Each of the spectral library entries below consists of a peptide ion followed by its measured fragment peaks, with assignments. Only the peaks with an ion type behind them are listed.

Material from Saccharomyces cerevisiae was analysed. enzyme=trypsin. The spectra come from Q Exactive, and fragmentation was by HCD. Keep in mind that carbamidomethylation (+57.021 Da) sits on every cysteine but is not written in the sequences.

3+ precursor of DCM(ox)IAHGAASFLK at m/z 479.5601
110.072 16 Imm-H
120.081 100 Imm-F
129.102 32 y1-H2O
130.087 19 y1-NH3
147.113 30 y1
230.114 9 int. AAS
260.198 10 y2
415.732 12 y8^2
451.248 10 y9^2
494.296 9 y4
507.790 12 y10^2
581.310 16 y11^2
618.356 10 y6-H2O
693.393 12 y7
Posterior probability: 99%

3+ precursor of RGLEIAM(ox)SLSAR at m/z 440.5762
102.056 21 Imm-E
175.120 32 y1
333.189 61 y3
419.246 28 prec-CH4SO^3
446.272 37 y4
456.257 100 b4
533.307 84 y5
569.340 74 b5
616.339 25 y6-CH4SO
640.378 71 b6
680.339 26 y6
Posterior probability: 99%

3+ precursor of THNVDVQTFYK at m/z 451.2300
101.072 33 Imm-Q
120.081 69 Imm-F
129.103 88 y1-H2O
130.087 30 y1-NH3
136.076 92 Imm-Y
147.113 56 y1
239.115 47 b2
310.177 44 y2
353.157 29 b3
457.249 21 y3
558.293 53 y4
567.252 100 b5
669.324 33 y5-NH3
Posterior probability: 90%

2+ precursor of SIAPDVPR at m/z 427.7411
60.045 6 a1
70.066 17 Imm-P
72.082 9 Imm-V
86.097 61 Imm-L/I
173.129 100 a2
175.119 6 y1
201.124 76 b2
272.160 10 b3
292.164 76 y5^2
327.683 16 y6^2
371.240 27 y3
486.268 13 y4
654.357 41 y6
Posterior probability: 99%